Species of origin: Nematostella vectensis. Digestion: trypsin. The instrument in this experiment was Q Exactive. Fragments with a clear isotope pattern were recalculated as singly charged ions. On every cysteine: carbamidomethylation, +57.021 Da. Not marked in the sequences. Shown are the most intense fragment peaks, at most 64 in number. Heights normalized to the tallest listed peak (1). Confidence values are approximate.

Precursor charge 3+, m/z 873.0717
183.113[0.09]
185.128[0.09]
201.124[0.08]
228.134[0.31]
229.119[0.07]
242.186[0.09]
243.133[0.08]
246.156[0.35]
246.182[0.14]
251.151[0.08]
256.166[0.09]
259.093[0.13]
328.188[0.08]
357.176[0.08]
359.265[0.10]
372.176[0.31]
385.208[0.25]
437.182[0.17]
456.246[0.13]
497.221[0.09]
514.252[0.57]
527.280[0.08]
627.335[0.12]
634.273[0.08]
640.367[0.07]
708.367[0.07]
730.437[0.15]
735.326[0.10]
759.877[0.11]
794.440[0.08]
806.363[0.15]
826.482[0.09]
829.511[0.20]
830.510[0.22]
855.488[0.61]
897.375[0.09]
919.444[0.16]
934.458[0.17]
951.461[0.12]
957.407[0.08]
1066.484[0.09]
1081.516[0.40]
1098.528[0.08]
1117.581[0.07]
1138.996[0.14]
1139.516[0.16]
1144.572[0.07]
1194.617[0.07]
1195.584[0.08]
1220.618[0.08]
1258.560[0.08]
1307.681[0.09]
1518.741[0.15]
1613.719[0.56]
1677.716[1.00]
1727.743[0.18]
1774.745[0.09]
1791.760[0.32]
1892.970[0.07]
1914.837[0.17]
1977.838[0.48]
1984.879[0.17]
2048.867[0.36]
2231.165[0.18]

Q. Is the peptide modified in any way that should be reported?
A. Yes, oxidation on M15.

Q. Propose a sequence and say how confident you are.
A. GAVLDLAWNPFDDHM[Oxidation]IATGSEDAR (0.99)

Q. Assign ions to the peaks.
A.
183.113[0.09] ?
185.128[0.09] ?
201.124[0.08] ?
228.134[0.31] b3
229.119[0.07] ?
242.186[0.09] ?
243.133[0.08] ?
246.156[0.35] y2
246.182[0.14] ?
251.151[0.08] ?
256.166[0.09] ?
259.093[0.13] ?
328.188[0.08] internal VLD
357.176[0.08] ?
359.265[0.10] ?
372.176[0.31] ?
385.208[0.25] ?
437.182[0.17] ?
456.246[0.13] b5
497.221[0.09] ?
514.252[0.57] ?
527.280[0.08] ?
627.335[0.12] ?
634.273[0.08] y6
640.367[0.07] b7
708.367[0.07] ?
730.437[0.15] ?
735.326[0.10] y7
759.877[0.11] ?
794.440[0.08] ?
806.363[0.15] y8
826.482[0.09] ?
829.511[0.20] ?
830.510[0.22] ?
855.488[0.61] ?
897.375[0.09] ?
919.444[0.16] y9
934.458[0.17] ?
951.461[0.12] ?
957.407[0.08] ?
1066.484[0.09] y10
1081.516[0.40] ?
1098.528[0.08] ?
1117.581[0.07] ?
1138.996[0.14] y20^2
1139.516[0.16] ?
1144.572[0.07] ?
1194.617[0.07] ?
1195.584[0.08] ?
1220.618[0.08] ?
1258.560[0.08] ?
1307.681[0.09] ?
1518.741[0.15] ?
1613.719[0.56] y15-CH4SO
1677.716[1.00] y15
1727.743[0.18] ?
1774.745[0.09] y16-NH3
1791.760[0.32] y16
1892.970[0.07] ?
1914.837[0.17] ?
1977.838[0.48] y17
1984.879[0.17] y18-CH4SO
2048.867[0.36] y18
2231.165[0.18] ?

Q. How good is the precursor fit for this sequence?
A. We calculate m/z 873.0711, so the error is +0.7 ppm.

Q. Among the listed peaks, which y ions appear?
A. y2, y6, y7, y8, y9, y10, y15, y16, y17, y18 and y20.